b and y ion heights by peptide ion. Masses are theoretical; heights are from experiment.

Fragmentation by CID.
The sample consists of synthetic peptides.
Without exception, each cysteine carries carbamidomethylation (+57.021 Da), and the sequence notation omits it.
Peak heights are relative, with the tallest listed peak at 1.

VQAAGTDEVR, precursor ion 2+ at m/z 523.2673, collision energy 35
- 228.134 (0.33) (b2)
- 274.187 (0.02) (y2)
- 299.171 (0.18) (b3)
- 370.208 (0.10) (b4)
- 403.230 (0.03) (y3)
- 409.704 (0.02) (y8++)
- 427.230 (0.02) (b5)
- 473.733 (0.09) (y9++)
- 518.257 (0.03) (y4)
- 619.305 (0.05) (y5)
- 643.305 (0.01) (b7)
- 676.326 (0.32) (y6)
- 747.363 (0.29) (y7)
- 818.400 (1.00) (y8)
- 871.416 (0.01) (b9)

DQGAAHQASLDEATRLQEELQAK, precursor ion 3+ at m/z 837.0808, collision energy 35
- 301.114 (0.09) (b3)
- 346.208 (0.09) (y3)
- 354.657 (0.05) (b7++)
- 359.193 (0.09) (y6++)
- 372.151 (0.09) (b4)
- 423.222 (0.05) (y7++)
- 433.691 (0.05) (b9++)
- 459.293 (0.14) (y4)
- 547.747 (0.05) (b11++)
- 557.814 (0.09) (y9++)
- 580.247 (0.27) (b6)
- 588.335 (0.14) (y5)
- 608.338 (0.09) (y10++)
- 612.268 (0.09) (b12++)
- 643.857 (0.32) (y11++)
- 647.787 (0.18) (b13++)
- 698.310 (0.14) (b14++)
- 708.306 (1.00) (b7)
- 717.378 (0.27) (y6)
- 765.892 (0.14) (y13++)
- 776.361 (0.27) (b15++)
- 779.343 (0.23) (b8)
- 822.434 (0.27) (y14++)
- 845.436 (0.05) (y7)
- 866.375 (0.36) (b9)
- 896.932 (0.18) (b17++)
- 901.468 (0.77) (y16++)
- 958.520 (0.23) (y8)
- 961.454 (0.32) (b18++)
- 965.497 (0.45) (y17++)
- 1025.975 (0.41) (b19++)
- 1034.027 (1.00) (y18++)
- 1069.545 (0.95) (y19++)
- 1082.517 (0.32) (b20++)
- 1094.486 (0.27) (b11)
- 1114.621 (0.05) (y9)
- 1133.575 (0.68) (y21++)
- 1146.546 (0.23) (b21++)
- 1182.065 (0.09) (b22++)
- 1215.669 (0.05) (y10)

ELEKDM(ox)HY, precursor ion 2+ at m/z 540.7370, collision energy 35
- 182.081 (0.04) (y1)
- 243.134 (0.04) (b2)
- 319.140 (0.05) (y2)
- 355.152 (0.05) (y5++)
- 372.177 (0.02) (b3)
- 419.674 (0.07) (y6++)
- 450.200 (0.44) (b7++)
- 466.175 (0.32) (y3)
- 476.216 (0.13) (y7++)
- 500.271 (1.00) (b4)
- 581.202 (0.11) (y4)
- 615.298 (0.21) (b5)
- 709.297 (0.10) (y5)
- 762.334 (0.02) (b6)
- 838.340 (0.12) (y6)
- 899.393 (0.05) (b7)

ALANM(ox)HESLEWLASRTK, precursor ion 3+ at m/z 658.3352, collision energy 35
- 248.160 (0.01) (y2)
- 256.166 (0.02) (b3)
- 338.211 (0.03) (y6++)
- 370.208 (0.01) (b4)
- 404.262 (0.02) (y3)
- 431.251 (0.16) (y7++)
- 491.294 (0.12) (y4)
- 492.234 (0.05) (b9++)
- 495.772 (0.02) (y8++)
- 517.244 (0.02) (b5)
- 552.314 (0.03) (y9++)
- 556.756 (0.03) (b10++)
- 562.331 (0.43) (y5)
- 595.830 (0.03) (y10++)
- 649.795 (0.21) (b11++)
- 675.415 (0.16) (y6)
- 706.337 (0.08) (b12++)
- 728.881 (0.24) (y12++)
- 741.856 (0.02) (b13++)
- 783.345 (0.02) (b7)
- 785.372 (0.02) (b14++)
- 802.398 (0.14) (y13++)
- 859.420 (0.39) (y14++)
- 861.494 (0.10) (y7)
- 863.422 (0.19) (b15++)
- 870.377 (0.02) (b8)
- 894.939 (1.00) (y15++)
- 913.946 (0.05) (b16++)
- 951.481 (0.02) (y16++)
- 983.461 (0.02) (b9)
- 990.537 (0.02) (y8)
- 1103.621 (0.02) (y9)
- 1112.504 (0.13) (b10)
- 1298.583 (0.03) (b11)